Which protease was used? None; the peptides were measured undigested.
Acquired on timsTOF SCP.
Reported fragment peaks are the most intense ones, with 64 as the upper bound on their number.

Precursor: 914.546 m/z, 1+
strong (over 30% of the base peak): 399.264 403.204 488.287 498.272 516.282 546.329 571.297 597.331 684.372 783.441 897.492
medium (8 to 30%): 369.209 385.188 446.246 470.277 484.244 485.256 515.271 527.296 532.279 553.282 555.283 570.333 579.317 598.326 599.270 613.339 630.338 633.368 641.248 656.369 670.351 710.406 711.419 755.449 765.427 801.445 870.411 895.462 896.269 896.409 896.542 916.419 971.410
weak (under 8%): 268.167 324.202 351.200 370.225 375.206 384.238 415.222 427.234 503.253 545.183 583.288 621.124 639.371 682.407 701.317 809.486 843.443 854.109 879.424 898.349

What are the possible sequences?
LPASFPAVL
Probability: 99%

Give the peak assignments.
PAV internal = 268.167, b4-H2O = 351.200, b4 = 369.209, y4 = 399.264, PASF internal = 403.204, a5 = 488.287, b5-H2O = 498.272, b5 = 516.282, y5 = 546.329, b6 = 613.339, y6 = 633.368, a7 = 656.369, b7 = 684.372, a8 = 755.449, b8-H2O = 765.427, b8 = 783.441, y8 = 801.445, parent-H2O = 896.542, parent-NH3 = 897.492

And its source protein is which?
Bcl-2-modifying factor (BMF, Q96LC9), residues 106 to 114.

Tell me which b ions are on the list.
b4, b5, b6, b7 and b8.